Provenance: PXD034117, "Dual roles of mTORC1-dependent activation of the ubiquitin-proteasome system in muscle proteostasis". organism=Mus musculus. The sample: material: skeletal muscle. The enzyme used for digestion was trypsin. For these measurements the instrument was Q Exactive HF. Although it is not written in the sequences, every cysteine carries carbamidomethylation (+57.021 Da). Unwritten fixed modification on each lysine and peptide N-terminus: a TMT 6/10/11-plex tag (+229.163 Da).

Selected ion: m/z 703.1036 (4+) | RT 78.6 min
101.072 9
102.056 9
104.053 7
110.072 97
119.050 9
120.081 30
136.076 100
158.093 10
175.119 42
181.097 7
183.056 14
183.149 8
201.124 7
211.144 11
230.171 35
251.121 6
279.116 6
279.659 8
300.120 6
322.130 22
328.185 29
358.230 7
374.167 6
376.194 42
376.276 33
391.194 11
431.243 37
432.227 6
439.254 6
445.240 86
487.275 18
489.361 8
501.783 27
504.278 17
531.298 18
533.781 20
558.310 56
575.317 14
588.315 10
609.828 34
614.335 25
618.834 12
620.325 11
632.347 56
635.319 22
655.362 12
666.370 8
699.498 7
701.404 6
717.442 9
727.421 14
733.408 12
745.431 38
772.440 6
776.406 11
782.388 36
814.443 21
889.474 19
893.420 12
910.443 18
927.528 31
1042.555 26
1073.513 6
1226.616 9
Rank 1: QEAPPHIFSISDNAYQFMLTDR
Probability: 99%
Also possible: n/a
PTMs: only the fixed ones; Chemical formula: C123[13C]4H190N31[15N]O38S; Monoisotopic mass: 2808.3744 Da; Error: +3.9 ppm; Explained intensity: 58%; Backbone bonds with an ion: 16 of 21; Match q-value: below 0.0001; Measured neutral mass: 2808.385 Da; Residues whose order the peaks leave open: P5-H6, I10-D12, N13-A14, T20-D21
Marked peaks:
Imm-Y 136.076
Imm-H 110.072
b6 2+ 445.240
b3 558.310
y1 175.119
y6 782.388
whole tag 230.171
b9-H2O 2+ 609.828
Imm-F 120.081
b7 2+ 501.783
y5 635.319
b6 889.474
b2 487.275
y7 910.443
y4 504.278
b8 2+ 575.317
b4 655.362
b9 2+ 618.834
y7-NH3 893.420
y3 391.194
b12 2+ 776.406
y1-NH3 158.093
Imm-Q 101.072
Imm-E 102.056
b10-H2O 2+ 666.370
Imm-M 104.053
b1 358.230
int SI 201.124
y3-NH3 374.167
y8 1073.513
int FM-CO 251.121
int FM 279.116